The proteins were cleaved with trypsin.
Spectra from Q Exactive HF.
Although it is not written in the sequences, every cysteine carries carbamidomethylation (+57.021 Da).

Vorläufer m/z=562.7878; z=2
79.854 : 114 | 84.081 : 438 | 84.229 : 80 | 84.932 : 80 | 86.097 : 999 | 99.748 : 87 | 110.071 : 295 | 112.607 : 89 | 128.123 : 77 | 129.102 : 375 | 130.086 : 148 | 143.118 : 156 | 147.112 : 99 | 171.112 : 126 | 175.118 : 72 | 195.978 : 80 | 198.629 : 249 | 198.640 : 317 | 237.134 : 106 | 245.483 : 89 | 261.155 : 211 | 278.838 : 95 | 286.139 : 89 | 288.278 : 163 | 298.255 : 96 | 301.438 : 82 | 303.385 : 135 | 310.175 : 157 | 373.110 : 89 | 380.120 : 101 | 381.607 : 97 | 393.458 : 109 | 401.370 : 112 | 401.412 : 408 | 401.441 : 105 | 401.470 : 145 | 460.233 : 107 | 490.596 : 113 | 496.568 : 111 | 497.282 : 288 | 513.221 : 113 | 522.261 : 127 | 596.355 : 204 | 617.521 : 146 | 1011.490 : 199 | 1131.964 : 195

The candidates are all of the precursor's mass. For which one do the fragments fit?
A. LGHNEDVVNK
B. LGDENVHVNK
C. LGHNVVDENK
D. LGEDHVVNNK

Option B. b and y ions with a match: 4 for A, 7 for B, 4 for C and 4 for D.

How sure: 99%
Peak annotations: 86.097 [imm(L/I)]; 84.081 [imm(K-NH3)]; 129.102 [y1-H2O]; 110.071 [imm(H)]; 497.282 [y4]; 261.155 [y2]; 596.355 [y5]; 1011.490 [y9]; 143.118 [a2]; 130.086 [y1-NH3]; 171.112 [b2]; 147.112 [y1]; 286.139 [b3]